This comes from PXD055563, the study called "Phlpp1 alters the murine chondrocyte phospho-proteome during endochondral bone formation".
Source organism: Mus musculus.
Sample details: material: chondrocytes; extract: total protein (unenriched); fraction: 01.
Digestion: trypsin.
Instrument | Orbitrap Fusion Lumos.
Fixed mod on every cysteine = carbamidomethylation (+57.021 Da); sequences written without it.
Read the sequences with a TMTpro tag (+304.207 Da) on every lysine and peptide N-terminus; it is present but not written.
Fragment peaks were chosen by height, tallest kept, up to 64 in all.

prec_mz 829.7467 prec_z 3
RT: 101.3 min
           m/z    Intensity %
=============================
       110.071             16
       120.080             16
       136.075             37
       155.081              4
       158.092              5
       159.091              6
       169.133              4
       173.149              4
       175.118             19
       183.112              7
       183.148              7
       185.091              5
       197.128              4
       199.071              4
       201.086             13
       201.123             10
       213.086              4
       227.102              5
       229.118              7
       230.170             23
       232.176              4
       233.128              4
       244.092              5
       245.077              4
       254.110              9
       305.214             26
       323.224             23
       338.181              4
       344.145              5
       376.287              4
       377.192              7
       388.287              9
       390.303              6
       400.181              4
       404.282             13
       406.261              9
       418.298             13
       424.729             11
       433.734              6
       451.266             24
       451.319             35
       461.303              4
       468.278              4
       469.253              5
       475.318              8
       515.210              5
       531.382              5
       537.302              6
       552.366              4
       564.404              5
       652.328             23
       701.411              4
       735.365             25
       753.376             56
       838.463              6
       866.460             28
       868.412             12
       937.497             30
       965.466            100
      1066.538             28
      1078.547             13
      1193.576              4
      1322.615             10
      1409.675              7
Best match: TMDTLAEVEDIPSSQDLYR
Reliability: 99%
Not ruled out: none close
Mods: only the fixed ones
Precursor mass error: +0.5 ppm
Bond coverage: 15 of 18
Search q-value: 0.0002
Organism: Mus musculus
Neutral mass: 2486.218 Da
Fragment annotation: 175.118: y1, 338.181: y2, 451.266: y3, 868.412: y7, 965.466: y8, 1078.547: y9, 1193.576: y10, 1322.615: y11, 406.261: b1, 537.302: b2, 652.328: b3, 753.376: b4, 866.460: b5, 937.497: b6, 1066.538: b7, 1409.675: b10, 158.092: y1-NH3, 735.365: b4-H2O, 838.463: a5, 185.091: PS internal, 201.086: AE internal, 201.123: EV-CO internal, 229.118: EV internal, 244.092: QD internal, 245.077: ED internal, 344.145: VED internal, 400.181: PSSQ internal, 515.210: PSSQD internal, 136.075: imm Y, 305.214: whole tag